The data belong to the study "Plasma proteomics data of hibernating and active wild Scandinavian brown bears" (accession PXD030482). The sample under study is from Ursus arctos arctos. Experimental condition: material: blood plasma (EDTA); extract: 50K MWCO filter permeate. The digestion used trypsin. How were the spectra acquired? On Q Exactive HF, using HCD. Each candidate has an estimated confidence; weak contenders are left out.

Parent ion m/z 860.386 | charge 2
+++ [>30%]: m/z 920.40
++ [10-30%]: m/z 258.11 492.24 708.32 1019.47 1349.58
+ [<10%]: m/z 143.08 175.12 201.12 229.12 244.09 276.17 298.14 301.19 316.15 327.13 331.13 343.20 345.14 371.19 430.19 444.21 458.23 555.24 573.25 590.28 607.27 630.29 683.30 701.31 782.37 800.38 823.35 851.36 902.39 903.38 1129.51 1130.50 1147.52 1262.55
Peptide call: AADLSDQVPDTDSETR (almost certain)
Elemental formula: C68H110N20O32; Theoretical neutral mass: 1718.7595 Da; Matched intensity: 96%; Bond coverage: 13 of 15; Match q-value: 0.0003; Observed mass: 1718.757 Da; Order taken from the database: S13-E14
Explained peaks:
143.08 b2
175.12 y1
201.12 int. LS
229.12 int. DL
244.09 int. DQ
258.11 b3
276.17 y2
298.14 int. DLS-H2O
316.15 int. DLS
331.13 int. SDQ
343.20 a4
371.19 b4
430.19 int. SDQV
444.21 int. LSDQ
458.23 b5
492.24 y4
555.24 b6-H2O
573.25 b6
607.27 y5
683.30 b7-H2O
701.31 b7
708.32 y6
782.37 b8-H2O
800.38 b8
823.35 y7
902.39 y8-H2O
903.38 y8-NH3
920.40 y8
1019.47 y9
1129.51 y10-H2O
1130.50 y10-NH3
1147.52 y10
1262.55 y11
1349.58 y12